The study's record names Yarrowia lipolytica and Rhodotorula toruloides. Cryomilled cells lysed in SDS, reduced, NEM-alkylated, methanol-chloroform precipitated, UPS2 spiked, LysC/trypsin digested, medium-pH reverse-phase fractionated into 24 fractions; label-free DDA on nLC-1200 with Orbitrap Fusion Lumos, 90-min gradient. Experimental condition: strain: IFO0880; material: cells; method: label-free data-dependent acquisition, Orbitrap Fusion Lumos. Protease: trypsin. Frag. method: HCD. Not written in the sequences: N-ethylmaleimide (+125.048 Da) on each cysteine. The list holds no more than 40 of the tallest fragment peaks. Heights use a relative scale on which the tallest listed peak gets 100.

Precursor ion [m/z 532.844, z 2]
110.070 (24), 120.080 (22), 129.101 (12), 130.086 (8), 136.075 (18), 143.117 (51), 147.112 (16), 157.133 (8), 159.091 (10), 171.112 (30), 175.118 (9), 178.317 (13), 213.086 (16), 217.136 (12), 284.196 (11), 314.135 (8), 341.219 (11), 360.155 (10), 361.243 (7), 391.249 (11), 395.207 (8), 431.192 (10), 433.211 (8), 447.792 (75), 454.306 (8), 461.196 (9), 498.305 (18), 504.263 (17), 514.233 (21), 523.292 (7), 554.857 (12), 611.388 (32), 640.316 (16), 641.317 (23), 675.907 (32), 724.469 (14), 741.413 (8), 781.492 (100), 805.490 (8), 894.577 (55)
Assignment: GLLGLLHTIK - very strong
Share of listed intensity explained: 62%
Cleavages seen: 8 of 9
Neutral mass: 1063.673 Da
Cleavage: one end was not made by the enzyme
Order not shown by the fragments: G1-L2
Assigned peaks:
| m/z | ion |
|---|---|
| 110.070 | immonium H |
| 129.101 | y1-18 |
| 130.086 | y1-17 |
| 143.117 | a2 |
| 147.112 | y1 |
| 171.112 | b2 |
| 284.196 | b3 |
| 341.219 | b4 |
| 361.243 | y3 |
| 391.249 | y7^2+ |
| 447.792 | y8^2+ |
| 454.306 | b5 |
| 498.305 | y4 |
| 611.388 | y5 |
| 724.469 | y6 |
| 781.492 | y7 |
| 805.490 | b8 |
| 894.577 | y8 |